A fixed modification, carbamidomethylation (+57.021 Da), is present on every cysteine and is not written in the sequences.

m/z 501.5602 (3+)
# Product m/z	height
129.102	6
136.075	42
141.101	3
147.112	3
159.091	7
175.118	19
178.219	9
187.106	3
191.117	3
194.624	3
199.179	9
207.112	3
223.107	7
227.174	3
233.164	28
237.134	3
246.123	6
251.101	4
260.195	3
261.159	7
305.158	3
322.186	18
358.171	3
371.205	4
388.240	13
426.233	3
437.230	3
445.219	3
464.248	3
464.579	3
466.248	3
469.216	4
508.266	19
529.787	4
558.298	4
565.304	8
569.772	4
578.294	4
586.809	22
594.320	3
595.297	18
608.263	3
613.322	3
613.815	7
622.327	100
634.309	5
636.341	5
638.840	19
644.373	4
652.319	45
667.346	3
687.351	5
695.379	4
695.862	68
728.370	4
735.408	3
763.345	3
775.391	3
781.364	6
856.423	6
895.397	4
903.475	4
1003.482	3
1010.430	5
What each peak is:
175.118 → y1 +R
322.186 → y2 +F
508.266 → y3 +W
595.297 → y4 +S
652.319 → y5 +G
781.364 → y6 +E
895.397 → y7 +N
1010.430 → y8 +D
251.101 → b2 +YS
608.263 → b4 +K(gg)D
305.158 → y2-NH3
246.123 → y3-NH3++
634.309 → y5-H2O
763.345 → y6-H2O
223.107 → a2
136.075 → Imm-Y
159.091 → Imm-W
Putative IDs:
1. YSK(gg)DNEGSWFR 0.99
Molecular formula: C66H91N19O22; Monoisotopic mass: 1501.6586 Da; Precursor mass error: +0.1 ppm; Cleavages seen: 9 of 10; Source protein: Protein NipSnap homolog 1 (NIPSNAP1, Q9BPW8); Protein positions: 35-45; Protein's organism: Homo sapiens; Order not fixed by the main ion series: Y1-S2

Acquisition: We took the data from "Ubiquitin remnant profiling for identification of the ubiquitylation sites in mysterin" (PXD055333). This one is from Homo sapiens. Sample details: strain: HEK293T; material: cells; genotype: mysterin RING finger and ATPase mutant (H4014N/K2426A/K2775A) overexpression; extract: K-ε-GG ubiquitin remnant peptide enrichment. Enzymatic digestion was performed using trypsin. Spectra were acquired by HCD fragmentation; the instrument was Orbitrap Fusion Lumos.